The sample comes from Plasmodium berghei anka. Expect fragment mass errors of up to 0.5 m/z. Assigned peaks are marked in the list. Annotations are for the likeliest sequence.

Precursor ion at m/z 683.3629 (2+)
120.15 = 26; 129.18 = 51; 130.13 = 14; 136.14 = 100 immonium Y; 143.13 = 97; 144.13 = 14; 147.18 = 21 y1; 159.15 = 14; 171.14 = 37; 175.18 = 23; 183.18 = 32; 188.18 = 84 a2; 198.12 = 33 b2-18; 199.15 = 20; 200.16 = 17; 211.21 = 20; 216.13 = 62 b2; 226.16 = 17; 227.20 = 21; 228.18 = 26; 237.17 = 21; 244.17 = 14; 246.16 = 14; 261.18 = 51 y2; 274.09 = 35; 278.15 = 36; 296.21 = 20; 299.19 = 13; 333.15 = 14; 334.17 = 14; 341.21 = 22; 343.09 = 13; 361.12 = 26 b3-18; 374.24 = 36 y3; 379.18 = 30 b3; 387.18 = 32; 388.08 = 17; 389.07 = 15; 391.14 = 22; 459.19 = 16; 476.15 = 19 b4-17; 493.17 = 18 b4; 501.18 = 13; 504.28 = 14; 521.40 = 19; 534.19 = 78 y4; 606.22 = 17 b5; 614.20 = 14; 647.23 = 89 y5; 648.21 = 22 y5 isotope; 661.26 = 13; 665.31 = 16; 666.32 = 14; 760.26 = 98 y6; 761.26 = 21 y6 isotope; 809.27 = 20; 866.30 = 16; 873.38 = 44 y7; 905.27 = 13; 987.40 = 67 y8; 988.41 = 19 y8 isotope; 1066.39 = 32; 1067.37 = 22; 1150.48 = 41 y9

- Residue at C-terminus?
  Residue: lysine (K).

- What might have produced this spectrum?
  #1 NTYNIILC(+57.02)LNK, probability 0.99

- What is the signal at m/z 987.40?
  Peak m/z 987.40 -> y8: the last 8 residues (NIILCLNK), charge 1+.

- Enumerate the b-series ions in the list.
  b2, b3, b4 and b5.

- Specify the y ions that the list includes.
  y1, y2, y3, y4, y5, y6, y7, y8 and y9.